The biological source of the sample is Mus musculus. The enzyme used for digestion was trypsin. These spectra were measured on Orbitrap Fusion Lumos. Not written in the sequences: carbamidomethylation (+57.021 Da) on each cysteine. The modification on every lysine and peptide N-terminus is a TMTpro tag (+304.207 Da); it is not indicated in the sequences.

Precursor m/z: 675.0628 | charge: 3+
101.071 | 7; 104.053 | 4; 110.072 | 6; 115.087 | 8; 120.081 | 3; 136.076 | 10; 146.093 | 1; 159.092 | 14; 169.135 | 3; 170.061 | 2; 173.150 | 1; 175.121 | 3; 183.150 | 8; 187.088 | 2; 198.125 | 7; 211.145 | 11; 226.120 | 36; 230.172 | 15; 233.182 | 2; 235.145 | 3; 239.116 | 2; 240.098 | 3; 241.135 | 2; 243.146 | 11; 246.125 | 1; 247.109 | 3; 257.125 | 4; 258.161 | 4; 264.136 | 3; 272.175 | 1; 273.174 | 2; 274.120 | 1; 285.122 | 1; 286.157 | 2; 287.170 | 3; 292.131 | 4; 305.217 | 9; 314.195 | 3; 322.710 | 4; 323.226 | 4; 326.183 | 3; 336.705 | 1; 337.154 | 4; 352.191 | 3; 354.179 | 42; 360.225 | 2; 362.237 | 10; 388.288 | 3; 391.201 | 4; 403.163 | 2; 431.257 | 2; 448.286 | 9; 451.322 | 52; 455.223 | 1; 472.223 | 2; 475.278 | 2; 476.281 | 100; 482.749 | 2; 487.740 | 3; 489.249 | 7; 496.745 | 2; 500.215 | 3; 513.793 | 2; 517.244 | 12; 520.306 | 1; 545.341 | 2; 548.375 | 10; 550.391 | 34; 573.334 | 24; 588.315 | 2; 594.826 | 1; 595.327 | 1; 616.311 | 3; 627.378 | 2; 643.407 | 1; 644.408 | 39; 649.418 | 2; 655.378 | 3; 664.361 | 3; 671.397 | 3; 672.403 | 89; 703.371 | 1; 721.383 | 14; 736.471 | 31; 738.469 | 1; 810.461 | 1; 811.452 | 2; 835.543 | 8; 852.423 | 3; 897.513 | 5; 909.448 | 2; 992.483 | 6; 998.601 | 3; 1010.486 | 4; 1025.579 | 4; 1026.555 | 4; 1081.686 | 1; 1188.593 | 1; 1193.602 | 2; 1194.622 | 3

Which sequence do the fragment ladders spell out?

In neutral form, the 3+ precursor at m/z 675.0628 has a mass of 2022.167 Da.

y-ion series, C-terminus onward, starting at 19.018 (water plus a proton):
y1 451.322: +432.304 = K(+304.21)
y2 550.391: +99.069 = V
y3 736.471: +186.080 = W
y4 835.543: +99.072 = V
y5 998.601: +163.058 = Y
Going from the last y ion to the whole peptide (MH+): 1024.57 = unidentified residues

From a start of one proton (1.007), the b ions read from the N-terminal end:
b1 362.237: +361.230 = G with the terminal +304.21
b2 476.281: +114.044 = N
b3 573.334: +97.053 = P
b4 672.403: +99.069 = V
b6 897.513: +225.110 = a mass that would fit P + Q
b7 1025.579: +128.066 = Q

These singly charged ions give only part of the sequence: GNPV<225.110>QYVWVK.

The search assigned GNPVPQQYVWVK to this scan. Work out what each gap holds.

225.110 = PQ (calculated 225.111)
Total: 2022.155 Da calculated, 2022.167 Da from the precursor.

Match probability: 99%
Ion assignments: 476.281 is b2, 672.403 is b4, 451.322 is y1, 354.179 is int(PQQ), 644.408 is a4, 226.120 is int(PQ), 550.391 is y2, 736.471 is y3, 573.334 is b3, 159.092 is Imm-W, 517.244 is int(PQQY), 136.076 is Imm-Y, 362.237 is b1, 305.217 is whole tag, 448.286 is a2, 835.543 is y4, 198.125 is int(PQ-CO), 101.071 is Imm-Q, 897.513 is b6, 292.131 is int(QY), 257.125 is int(QQ), 258.161 is int(VW-CO), 1025.579 is b7, 391.201 is int(QYV), 998.601 is y5, 264.136 is int(QY-CO), 616.311 is int(PQQYV), 655.378 is b4-NH3, 286.157 is int(VW), 545.341 is a3, 360.225 is y3-NH3(2+)